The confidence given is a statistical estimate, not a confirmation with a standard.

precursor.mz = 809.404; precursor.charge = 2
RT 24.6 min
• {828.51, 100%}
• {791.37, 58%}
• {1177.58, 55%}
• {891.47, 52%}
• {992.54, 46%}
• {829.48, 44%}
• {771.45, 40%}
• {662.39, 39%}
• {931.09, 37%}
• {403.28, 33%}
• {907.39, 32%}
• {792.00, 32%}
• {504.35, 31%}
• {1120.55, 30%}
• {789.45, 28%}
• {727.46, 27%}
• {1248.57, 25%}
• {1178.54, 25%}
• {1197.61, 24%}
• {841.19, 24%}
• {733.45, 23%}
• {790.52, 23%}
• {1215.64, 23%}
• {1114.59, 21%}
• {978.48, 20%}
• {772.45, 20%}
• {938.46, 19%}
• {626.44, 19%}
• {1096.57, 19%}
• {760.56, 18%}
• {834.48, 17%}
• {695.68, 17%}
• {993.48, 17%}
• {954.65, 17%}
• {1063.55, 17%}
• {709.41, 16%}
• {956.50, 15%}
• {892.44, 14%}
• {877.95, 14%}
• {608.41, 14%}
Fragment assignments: 403.28 -> y3 +PMR, 504.35 -> y4 +T, 662.39 -> y6 +GT, 733.45 -> y7 +A, 834.48 -> y8 +T, 891.47 -> y9 +G, 992.54 -> y10 +T, 1063.55 -> y11 +A, 1120.55 -> y12 +G, 1177.58 -> y13 +G, 1248.57 -> y14 +A, 626.44 -> b9, 727.46 -> b10 +T, 956.50 -> b13 +GTA, 1114.59 -> b15 +GT, 1215.64 -> b16 +T, 608.41 -> b9-18, 709.41 -> b10-18, 938.46 -> b13-18, 1096.57 -> b15-18, 1197.61 -> b16-18, 892.44 -> y9 M+1, 993.48 -> y10 M+1, 1178.54 -> y13 M+1
Likeliest peptide: GVAAAAGGATGTAGTTPMR (99%)
Elemental formula: C65H112N22O24S
Explained intensity: 54%
Cleavages seen: 11 of 18
Protein match: RWP-RK domain-containing protein (CHLRE_04g218050v5, A0A2K3DU19)
Organism: Chlamydomonas reinhardtii
Neutral mass: 1616.793 Da

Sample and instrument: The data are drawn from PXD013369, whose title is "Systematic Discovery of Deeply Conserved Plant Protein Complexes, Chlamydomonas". The material is from Chlamydomonas reinhardtii. Sample conditions: run type: fraction series; material: whole cells; fraction: 50. Peptides were produced with trypsin as the protease. Fragmentation = CID. Expect fragment mass errors of up to 0.5 m/z.